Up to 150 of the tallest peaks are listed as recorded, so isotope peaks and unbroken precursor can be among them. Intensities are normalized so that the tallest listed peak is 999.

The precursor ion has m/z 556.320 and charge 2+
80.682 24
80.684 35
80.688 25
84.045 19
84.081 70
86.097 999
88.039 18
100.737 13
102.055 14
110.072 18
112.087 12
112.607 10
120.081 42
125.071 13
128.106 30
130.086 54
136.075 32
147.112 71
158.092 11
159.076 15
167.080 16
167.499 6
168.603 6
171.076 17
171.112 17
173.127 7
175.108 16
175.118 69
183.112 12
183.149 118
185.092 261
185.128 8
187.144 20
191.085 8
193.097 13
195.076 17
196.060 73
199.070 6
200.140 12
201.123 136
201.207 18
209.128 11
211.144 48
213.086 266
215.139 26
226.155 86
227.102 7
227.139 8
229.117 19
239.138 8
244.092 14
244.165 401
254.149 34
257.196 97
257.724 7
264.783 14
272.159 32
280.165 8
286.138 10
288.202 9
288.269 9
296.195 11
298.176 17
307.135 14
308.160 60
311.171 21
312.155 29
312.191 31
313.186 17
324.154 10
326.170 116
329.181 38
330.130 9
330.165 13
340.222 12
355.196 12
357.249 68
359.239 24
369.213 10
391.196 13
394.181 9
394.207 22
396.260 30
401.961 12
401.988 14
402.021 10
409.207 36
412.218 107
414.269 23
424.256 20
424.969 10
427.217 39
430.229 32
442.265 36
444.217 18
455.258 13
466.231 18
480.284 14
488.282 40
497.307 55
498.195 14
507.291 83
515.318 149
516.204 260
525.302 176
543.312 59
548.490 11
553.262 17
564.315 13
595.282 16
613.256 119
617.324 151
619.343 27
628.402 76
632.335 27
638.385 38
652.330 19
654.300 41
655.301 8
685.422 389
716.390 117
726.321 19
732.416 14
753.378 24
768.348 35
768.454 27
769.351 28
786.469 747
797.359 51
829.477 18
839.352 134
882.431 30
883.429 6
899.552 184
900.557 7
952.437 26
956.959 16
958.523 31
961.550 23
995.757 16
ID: DPITGLGTLPK
Match confidence: 0.99
Modifications: none; Theoretical neutral mass: 1110.6285 Da; Bond coverage: 8 of 10; Protein match: CLASP_N domain-containing protein (A0A3Q0KPP7); Residues: 51-61
Assigned peaks: 147.112 = y1, 244.165 = y2, 357.249 = y3, 515.318 = y5, 628.402 = y6, 685.422 = y7, 786.469 = y8, 899.552 = y9, 213.086 = b2, 326.170 = b3, 427.217 = b4, 130.086 = y1-17, 226.155 = y2-18, 227.139 = y2-17, 340.222 = y3-17, 497.307 = y5-18, 768.454 = y8-18, 195.076 = b2-18, 308.160 = b3-18, 409.207 = b4-18, 466.231 = b5-18, 88.039 = a1, 185.092 = a2, 298.176 = a3, 159.076 = internal TG, 171.112 = internal GL, 183.149 = internal PI-28, 187.144 = internal IT-28, 211.144 = internal PI, 215.139 = internal IT, 254.149 = internal ITG-18, 272.159 = internal ITG, 312.191 = internal PIT, 329.181 = internal TGLG, 369.213 = internal PITG, 84.081 = Imm-K-17, 86.097 = Imm-L/I, 900.557 = y9 M+1
Probable second peptide in the scan: RDEDPPELVEEAIR (3+, m/z 556.61): 175.118 = y1, 288.202 = y2, 359.239 = y3, 488.282 = y4, 516.204 = b4, 613.256 = b5, 617.324 = y5, 716.390 = y6, 829.477 = y7, 839.352 = b7, 952.437 = b8, 958.523 = y8

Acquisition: Material from Schistosoma mansoni was analysed. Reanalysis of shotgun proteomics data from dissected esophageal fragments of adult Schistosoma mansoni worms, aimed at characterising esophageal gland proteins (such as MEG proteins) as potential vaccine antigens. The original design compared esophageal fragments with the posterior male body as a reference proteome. Conditions of this sample: material: esophageal fragment of adult worm; time: adult, 45 days after mouse infection. Proteolysis was carried out with trypsin. The experiment used Q Exactive HF as its mass spectrometer.